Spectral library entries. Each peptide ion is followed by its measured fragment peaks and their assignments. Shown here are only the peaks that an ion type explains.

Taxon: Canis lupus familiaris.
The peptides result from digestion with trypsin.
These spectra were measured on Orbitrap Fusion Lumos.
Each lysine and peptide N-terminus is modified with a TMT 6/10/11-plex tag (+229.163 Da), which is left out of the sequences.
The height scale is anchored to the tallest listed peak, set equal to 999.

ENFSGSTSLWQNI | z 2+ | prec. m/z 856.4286
132.102; 155 "y1"
159.091; 999 "imm(W)"
229.117; 124 "y2-NH3"
230.170; 279 "tag ion"
243.108; 143 "QN internal"
315.146; 178 "WQ internal"
356.194; 208 "y3-H2O"
359.213; 135 "b1"
429.189; 118 "WQN internal"
473.256; 269 "b2"
592.328; 162 "a3"
620.323; 288 "b3"
679.362; 168 "a4"
707.356; 227 "b4"
764.379; 386 "b5"
823.411; 179 "a6"
851.406; 310 "b6"
934.451; 243 "b7-H2O"
952.461; 352 "b7"
1011.497; 262 "a8"
1021.480; 784 "b8-H2O"
1039.488; 821 "b8"
1124.583; 330 "a9"
1134.566; 421 "b9-H2O"
1152.574; 675 "b9"
Chance of being right: 0.99